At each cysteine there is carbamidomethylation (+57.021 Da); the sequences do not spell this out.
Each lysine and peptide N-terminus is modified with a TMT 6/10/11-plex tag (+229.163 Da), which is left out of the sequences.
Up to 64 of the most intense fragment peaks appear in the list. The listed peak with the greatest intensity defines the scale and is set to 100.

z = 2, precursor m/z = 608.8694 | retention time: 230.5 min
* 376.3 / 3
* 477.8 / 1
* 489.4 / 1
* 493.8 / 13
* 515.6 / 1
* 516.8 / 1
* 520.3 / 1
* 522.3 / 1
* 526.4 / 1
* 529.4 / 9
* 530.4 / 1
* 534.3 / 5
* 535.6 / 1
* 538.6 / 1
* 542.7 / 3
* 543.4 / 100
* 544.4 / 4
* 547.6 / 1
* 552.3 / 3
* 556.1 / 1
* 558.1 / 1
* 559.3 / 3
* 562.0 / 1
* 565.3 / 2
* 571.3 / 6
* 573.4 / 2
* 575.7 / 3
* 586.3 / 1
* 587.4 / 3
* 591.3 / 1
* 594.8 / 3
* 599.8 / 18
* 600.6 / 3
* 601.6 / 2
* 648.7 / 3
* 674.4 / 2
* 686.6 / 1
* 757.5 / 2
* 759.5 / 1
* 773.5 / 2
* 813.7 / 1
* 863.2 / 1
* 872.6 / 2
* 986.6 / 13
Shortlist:
#1 SIITLDGGVL (fairly high)
PTMs: only the fixed ones | Formula: C52[13C]4H98N11[15N]O17 | Precursor mass error: -2.9 ppm | Intensity explained: 59% | Bond coverage: 3 of 9 | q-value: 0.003 | Measured neutral mass: 1215.724 Da | Order not fixed by the main ion series: S1-I3, T4-L5, D6-G8, V9-L10
What each peak is:
* 376.3 / 3 "n/a"
* 477.8 / 1 "n/a"
* 489.4 / 1 "n/a"
* 493.8 / 13 "n/a"
* 515.6 / 1 "n/a"
* 516.8 / 1 "n/a"
* 520.3 / 1 "n/a"
* 522.3 / 1 "n/a"
* 526.4 / 1 "n/a"
* 529.4 / 9 "n/a"
* 530.4 / 1 "n/a"
* 534.3 / 5 "n/a"
* 535.6 / 1 "n/a"
* 538.6 / 1 "n/a"
* 542.7 / 3 "n/a"
* 543.4 / 100 "b3"
* 544.4 / 4 "b3 M+1"
* 547.6 / 1 "n/a"
* 552.3 / 3 "n/a"
* 556.1 / 1 "n/a"
* 558.1 / 1 "n/a"
* 559.3 / 3 "n/a"
* 562.0 / 1 "n/a"
* 565.3 / 2 "n/a"
* 571.3 / 6 "n/a"
* 573.4 / 2 "n/a"
* 575.7 / 3 "n/a"
* 586.3 / 1 "n/a"
* 587.4 / 3 "n/a"
* 591.3 / 1 "n/a"
* 594.8 / 3 "n/a"
* 599.8 / 18 "p-H2O++"
* 600.6 / 3 "n/a"
* 601.6 / 2 "n/a"
* 648.7 / 3 "n/a"
* 674.4 / 2 "n/a"
* 686.6 / 1 "n/a"
* 757.5 / 2 "b5"
* 759.5 / 1 "n/a"
* 773.5 / 2 "n/a"
* 813.7 / 1 "n/a"
* 863.2 / 1 "n/a"
* 872.6 / 2 "n/a"
* 986.6 / 13 "b8"

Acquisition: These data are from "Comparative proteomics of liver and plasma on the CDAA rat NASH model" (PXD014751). Species of origin: Rattus norvegicus. Recorded for this sample: strain: Han Wistar (RjHan:WI); time: 12 weeks on diet; diet: CDAA and CSAA animals mixed in one TMT plex. The proteins had been digested by trypsin. Spectra were acquired by CID fragmentation; the instrument was Orbitrap Fusion Lumos. The fragment scans are low resolution (about ±0.5 m/z).